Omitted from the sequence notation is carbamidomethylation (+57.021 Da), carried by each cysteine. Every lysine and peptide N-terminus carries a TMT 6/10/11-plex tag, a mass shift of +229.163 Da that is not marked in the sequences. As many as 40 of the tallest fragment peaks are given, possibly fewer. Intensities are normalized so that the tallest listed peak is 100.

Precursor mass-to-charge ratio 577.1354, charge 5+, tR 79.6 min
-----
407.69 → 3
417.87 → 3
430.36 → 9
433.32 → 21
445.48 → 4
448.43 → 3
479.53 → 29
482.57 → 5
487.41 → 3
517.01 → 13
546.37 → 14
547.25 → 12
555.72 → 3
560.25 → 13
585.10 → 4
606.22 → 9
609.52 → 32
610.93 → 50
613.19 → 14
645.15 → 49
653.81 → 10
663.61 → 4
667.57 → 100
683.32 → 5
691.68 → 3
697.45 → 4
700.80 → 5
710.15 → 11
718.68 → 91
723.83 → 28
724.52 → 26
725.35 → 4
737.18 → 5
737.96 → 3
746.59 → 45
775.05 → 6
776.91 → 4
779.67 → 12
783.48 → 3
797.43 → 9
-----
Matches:
  GSLPIHEEQLLFAGQHIHVLGK, probability 99%
Modifications: only the fixed ones
Formula: C127[13C]8H215N33[15N]2O34
Calculated mass: 2880.6380 Da
Mass error: +0.9 ppm
Cleavages seen: 10 of 21
From protein: PAS domain-containing serine/threonine-protein kinase (Pask, Q8CEE6)
Position in protein: 562-583
Taxon: Mus musculus
Neutral mass: 2880.641 Da
What each peak is: 433.32 = y2+ +GK | 546.37 = y3+ +L | 609.52 = y9++ | 718.68 = y11++ +FA | 479.53 = y11+++ | 775.05 = y12++ +L | 487.41 = b3+ +GSL | 697.45 = b5+ +PI | 610.93 = b9++ | 667.57 = b10++ +L | 723.83 = b11++ +L | 797.43 = b12++ +F | 746.59 = b18+++ | 779.67 = b19+++ +V | 517.01 = y7++ or y12+++ | 645.15 = y10++ or y4+

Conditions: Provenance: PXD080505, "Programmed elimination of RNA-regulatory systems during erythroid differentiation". Species in the dataset: Homo sapiens and Mus musculus. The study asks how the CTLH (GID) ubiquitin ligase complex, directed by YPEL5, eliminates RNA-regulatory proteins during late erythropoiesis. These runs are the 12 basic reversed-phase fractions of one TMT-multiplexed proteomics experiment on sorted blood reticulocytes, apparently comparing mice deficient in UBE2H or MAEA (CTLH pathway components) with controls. Conditions of this sample: material: sorted blood reticulocytes; method: TMT multiplexed, SPS-MS3 with FAIMS; fraction: BPRP fraction 12. Enzyme: trypsin. Fragmentation = CID. Expect fragment mass errors of up to 0.5 m/z.